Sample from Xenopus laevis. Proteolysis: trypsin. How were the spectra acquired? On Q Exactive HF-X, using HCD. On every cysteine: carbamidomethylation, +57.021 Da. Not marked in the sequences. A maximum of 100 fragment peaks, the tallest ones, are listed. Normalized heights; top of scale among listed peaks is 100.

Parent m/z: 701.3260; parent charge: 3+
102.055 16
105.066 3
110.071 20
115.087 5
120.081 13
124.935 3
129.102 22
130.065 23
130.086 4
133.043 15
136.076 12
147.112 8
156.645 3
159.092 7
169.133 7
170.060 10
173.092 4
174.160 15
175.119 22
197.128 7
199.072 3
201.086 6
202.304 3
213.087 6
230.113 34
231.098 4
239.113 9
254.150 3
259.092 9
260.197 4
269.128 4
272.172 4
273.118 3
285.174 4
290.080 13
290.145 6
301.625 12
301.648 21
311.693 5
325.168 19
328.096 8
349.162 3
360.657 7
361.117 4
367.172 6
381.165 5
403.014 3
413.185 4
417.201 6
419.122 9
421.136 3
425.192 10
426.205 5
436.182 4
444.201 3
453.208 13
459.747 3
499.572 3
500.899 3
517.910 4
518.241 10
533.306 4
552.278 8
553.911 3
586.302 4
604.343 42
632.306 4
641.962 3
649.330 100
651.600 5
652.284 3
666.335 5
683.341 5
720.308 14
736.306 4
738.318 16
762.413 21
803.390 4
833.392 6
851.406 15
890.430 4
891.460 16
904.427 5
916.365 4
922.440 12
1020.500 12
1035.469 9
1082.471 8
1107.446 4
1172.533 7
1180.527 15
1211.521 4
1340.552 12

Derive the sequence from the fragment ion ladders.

Taking the precursor at m/z 701.3260 with its charge of 3+, we get a neutral mass of 2100.956 Da.

y-ion ladder, read starting at the C-terminus, from H2O plus a proton (19.018):
y1 175.119: +156.101 = R
y2 290.145: +115.026 = D
y3 453.208: +163.063 = Y
y4 552.278: +99.070 = V
y5 649.330: +97.052 = P
y6 762.413: +113.083 = L/I
y7 891.460: +129.047 = E
y8 1020.500: +129.040 = E
y9 1180.527: +160.027 = C(+57.02)
MH+ minus the last y ion: 921.44 = an unresolved gap

Reading from the N-terminal end, the b series starts at a proton (1.007):
b2 239.113: +238.106 = a gap that fits H + T (order open)
b3 425.192: +186.079 = W
b 738.318: +313.126 = an unresolved gap
b 851.406: +113.088 = L/I
b 922.440: +71.034 = A
b 1082.471: +160.031 = C(+57.02)
b 1211.521: +129.050 = E
b 1340.552: +129.031 = E

Sequence with mass gaps: {238.106}W{313.126}LACEELPVYDR. Any L could be I.

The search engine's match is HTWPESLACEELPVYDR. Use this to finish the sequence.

The gap of 238.106 is HT, calculated 238.107.
The gap of 313.126 is PES, calculated 313.127.
Peptide mass: 2100.957 Da (calculated).

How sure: confident
Identified fragments: [(102.055, "E immonium"), (110.071, "H immonium"), (133.043, "C(cam) immonium"), (136.076, "Y immonium"), (159.092, "W immonium"), (169.133, "internal PV-CO"), (175.119, "y1+"), (197.128, "internal PV"), (231.098, "internal EE-CO"), (239.113, "b2+"), (259.092, "internal EE"), (273.118, "y2-NH3+"), (290.080, "internal CE"), (290.145, "y2+"), (325.168, "y5++"), (360.657, "b6-H2O++"), (361.117, "internal ACE"), (413.185, "internal WPE"), (417.201, "b7-H2O++"), (419.122, "internal CEE"), (425.192, "b3+"), (426.205, "b7++"), (436.182, "y3-NH3+"), (453.208, "y3+"), (552.278, "y4+"), (632.306, "y5-NH3+"), (649.330, "y5+"), (720.308, "b6-H2O+"), (738.318, "b6+"), (762.413, "y6+"), (833.392, "b7-H2O+"), (851.406, "b7+"), (891.460, "y7+"), (904.427, "b8-H2O+"), (922.440, "b8+"), (1020.500, "y8+"), (1082.471, "b9+"), (1180.527, "y9+"), (1211.521, "b10+"), (1340.552, "b11+")]